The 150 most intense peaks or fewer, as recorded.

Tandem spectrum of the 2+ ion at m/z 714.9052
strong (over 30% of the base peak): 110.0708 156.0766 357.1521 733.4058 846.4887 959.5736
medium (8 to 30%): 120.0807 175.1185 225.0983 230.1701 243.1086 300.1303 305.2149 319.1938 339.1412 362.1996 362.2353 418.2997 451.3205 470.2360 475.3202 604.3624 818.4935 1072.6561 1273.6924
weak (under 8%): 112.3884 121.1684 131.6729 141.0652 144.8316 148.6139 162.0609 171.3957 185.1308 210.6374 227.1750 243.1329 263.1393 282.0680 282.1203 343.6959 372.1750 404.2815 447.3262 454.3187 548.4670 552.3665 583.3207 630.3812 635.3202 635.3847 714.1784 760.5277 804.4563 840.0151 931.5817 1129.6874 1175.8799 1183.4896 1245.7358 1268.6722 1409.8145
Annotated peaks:
y1+ 156.0766
y2+ 243.1086
y3+ 300.1303
y4+ 357.1521
y5+ 470.2360
y6+ 583.3207
b1+ 362.2353
b2+ 475.3202
b3+ 604.3624
b4+ 733.4058
b5+ 846.4887
b6+ 959.5736
b7+ 1072.6561
b8+ 1129.6874
y2-H2O+ 225.0983
y3-H2O+ 282.1203
y4-H2O+ 339.1412
a2+ 447.3262
a5+ 818.4935
a6+ 931.5817
internal-LL 227.1750
internal-LE 243.1329
internal-LEE 372.1750
Imm-H 110.0708
tag ion 305.2149
Putative peptide: (tmtpro)-GLEELLIGGSH
Probability correct: 0.99
Chemical formula: C57[13C]7H106N14[15N]2O20
Calculated monoisotopic mass: 1427.7945 Da
Precursor mass error: +1.0 ppm
Explained intensity: 76%
Backbone bonds with an ion: 10 of 10
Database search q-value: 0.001
From protein: Collagen alpha-1(VI) chain (Col6a1, Q04857)
Measured neutral mass: 1427.796 Da
Cleavage: one end was not made by the enzyme
Residues whose order the peaks leave open: none

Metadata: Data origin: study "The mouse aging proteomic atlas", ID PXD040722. organism=Mus musculus. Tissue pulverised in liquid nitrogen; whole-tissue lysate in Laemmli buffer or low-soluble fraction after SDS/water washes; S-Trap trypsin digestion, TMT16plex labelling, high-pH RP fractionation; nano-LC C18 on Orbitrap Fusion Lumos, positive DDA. The digestion used trypsin. Mass spectrometer: Orbitrap Fusion Lumos.